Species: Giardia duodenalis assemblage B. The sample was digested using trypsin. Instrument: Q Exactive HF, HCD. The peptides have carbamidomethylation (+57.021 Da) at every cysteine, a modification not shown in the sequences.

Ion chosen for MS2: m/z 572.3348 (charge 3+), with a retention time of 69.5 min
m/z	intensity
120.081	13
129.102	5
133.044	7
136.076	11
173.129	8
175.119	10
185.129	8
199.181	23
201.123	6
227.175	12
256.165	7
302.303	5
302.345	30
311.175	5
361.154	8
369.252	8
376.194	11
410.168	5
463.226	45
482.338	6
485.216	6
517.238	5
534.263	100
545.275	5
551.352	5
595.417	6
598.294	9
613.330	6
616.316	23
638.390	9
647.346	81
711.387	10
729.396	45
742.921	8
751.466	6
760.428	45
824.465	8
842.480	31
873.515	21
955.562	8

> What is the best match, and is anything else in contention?
LSCIAALILLLASNSR - almost certain, 99%

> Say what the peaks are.
175.119 y_1, 376.194 y_3, 463.226 y_4, 534.263 y_5, 647.346 y_6, 760.428 y_7, 873.515 y_8, 201.123 b_2, 361.154 b_3, 545.275 b_5, 616.316 b_6, 729.396 b_7, 842.480 b_8, 955.562 b_9, 517.238 y_5-NH3, 711.387 b_7-H2O, 824.465 b_8-H2O, 173.129 a_2, 185.129 int IA, 199.181 int LI-CO, 227.175 int LI, 256.165 int IAA, 369.252 int IAAL, 133.044 imm C(cam)

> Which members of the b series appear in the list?
b2, b3, b5, b6, b7, b8 and b9.

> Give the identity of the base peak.
The peak at m/z 534.263 is y_5: the last 5 residues (ASNSR), charge 1+.